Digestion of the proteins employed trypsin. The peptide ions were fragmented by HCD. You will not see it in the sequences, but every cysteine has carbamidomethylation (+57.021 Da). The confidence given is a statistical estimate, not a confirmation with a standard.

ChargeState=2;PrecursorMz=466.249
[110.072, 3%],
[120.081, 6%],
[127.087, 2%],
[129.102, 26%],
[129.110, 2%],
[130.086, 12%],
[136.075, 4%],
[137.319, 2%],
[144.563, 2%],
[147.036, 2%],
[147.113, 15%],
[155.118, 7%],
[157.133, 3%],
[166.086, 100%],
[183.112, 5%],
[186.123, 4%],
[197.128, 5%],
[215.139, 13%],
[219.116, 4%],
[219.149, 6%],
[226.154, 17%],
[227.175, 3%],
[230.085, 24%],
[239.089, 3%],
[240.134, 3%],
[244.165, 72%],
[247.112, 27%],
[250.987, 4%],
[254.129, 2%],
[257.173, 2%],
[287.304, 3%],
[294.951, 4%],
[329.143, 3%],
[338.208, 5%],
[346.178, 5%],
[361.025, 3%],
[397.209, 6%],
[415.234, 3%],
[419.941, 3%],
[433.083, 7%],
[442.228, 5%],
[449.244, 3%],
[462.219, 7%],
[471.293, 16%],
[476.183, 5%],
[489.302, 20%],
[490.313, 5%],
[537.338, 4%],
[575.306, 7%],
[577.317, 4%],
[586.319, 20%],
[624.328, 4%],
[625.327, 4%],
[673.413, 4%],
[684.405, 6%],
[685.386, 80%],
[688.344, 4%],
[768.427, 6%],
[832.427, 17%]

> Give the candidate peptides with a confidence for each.
VM(ox)VDNIPK
Posterior probability: 99%

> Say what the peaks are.
129.10 y1-H2O, 130.09 y1-NH3, 147.11 y1, 183.11 b2-CH4SO, 219.12 a2, 226.15 y2-H2O, 244.17 y2, 247.11 b2, 329.14 int. VDN, 346.18 b3, 397.21 b4-CH4SO, 442.23 int. VDNI, 471.29 y4, 476.18 int. M(ox)VDN, 586.32 y5, 685.39 y6, 688.34 b6, 768.43 y7-CH4SO, 832.43 y7